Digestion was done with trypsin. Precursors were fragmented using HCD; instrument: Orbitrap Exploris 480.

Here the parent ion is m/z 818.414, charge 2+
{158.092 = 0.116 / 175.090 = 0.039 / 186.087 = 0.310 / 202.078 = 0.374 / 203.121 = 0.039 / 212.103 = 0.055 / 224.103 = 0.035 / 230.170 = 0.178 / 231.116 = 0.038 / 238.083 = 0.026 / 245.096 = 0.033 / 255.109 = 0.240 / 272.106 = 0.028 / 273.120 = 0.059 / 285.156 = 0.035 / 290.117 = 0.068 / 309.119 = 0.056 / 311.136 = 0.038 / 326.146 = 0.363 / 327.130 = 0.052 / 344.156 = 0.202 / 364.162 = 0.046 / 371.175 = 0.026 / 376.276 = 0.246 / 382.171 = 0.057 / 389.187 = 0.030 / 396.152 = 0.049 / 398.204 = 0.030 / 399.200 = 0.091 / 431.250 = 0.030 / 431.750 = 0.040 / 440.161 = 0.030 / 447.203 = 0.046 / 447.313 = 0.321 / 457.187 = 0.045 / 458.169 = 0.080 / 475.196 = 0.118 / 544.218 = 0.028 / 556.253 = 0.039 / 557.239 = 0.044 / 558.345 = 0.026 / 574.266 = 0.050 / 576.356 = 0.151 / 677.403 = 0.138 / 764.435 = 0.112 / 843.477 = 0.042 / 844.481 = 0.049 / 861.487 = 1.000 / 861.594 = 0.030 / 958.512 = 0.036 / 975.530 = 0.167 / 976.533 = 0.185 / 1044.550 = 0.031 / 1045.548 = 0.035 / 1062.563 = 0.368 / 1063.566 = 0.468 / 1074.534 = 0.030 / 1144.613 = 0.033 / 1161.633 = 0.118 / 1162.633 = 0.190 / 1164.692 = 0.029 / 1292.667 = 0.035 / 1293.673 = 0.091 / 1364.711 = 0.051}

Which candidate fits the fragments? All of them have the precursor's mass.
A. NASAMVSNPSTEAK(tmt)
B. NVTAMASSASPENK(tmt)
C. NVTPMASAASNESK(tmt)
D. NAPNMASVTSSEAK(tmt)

Candidate A, NASAMVSNPSTEAK(tmt). The counts of b and y ions that match are 15 for A, 1 for B, 1 for C and 4 for D.

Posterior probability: 99%
Assigned peaks:
| m/z | ion |
|---|---|
| 861.487 | y6 |
| 1063.566 | y8 iso1 |
| 1062.563 | y8 |
| 326.146 | b4-H2O |
| 447.313 | y2 |
| 186.087 | b2 |
| 376.276 | y1 |
| 255.109 | b3-H2O |
| 344.156 | b4 |
| 976.533 | y7 iso1 |
| 230.170 | whole tag |
| 975.530 | y7 |
| 576.356 | y3 |
| 677.403 | y4 |
| 475.196 | b5 |
| 1161.633 | y9 |
| 158.092 | a2 |
| 764.435 | y5 |
| 458.169 | b5-NH3 |
| 290.117 | int(SAM) |
| 273.120 | b3 |
| 212.103 | int(NP) |
| 327.130 | b4-NH3 |
| 574.266 | b6 |
| 447.203 | a5 |
| 457.187 | b5-H2O |
| 557.239 | b6-NH3 |
| 843.477 | y6-H2O |
| 203.121 | int(MV-CO) |
| 556.253 | b6-H2O |
| 231.116 | int(MV) |
| 958.512 | y7-NH3 |
| 1292.667 | y10 |
| 1045.548 | y8-H2O iso1 |
| 1144.613 | y9-NH3 |
| 1044.550 | y8-H2O |
| 389.187 | int(SAMV) |
| 398.204 | int(VSNP) |
| 272.106 | int(SAM-H2O) |
| 558.345 | y3-H2O |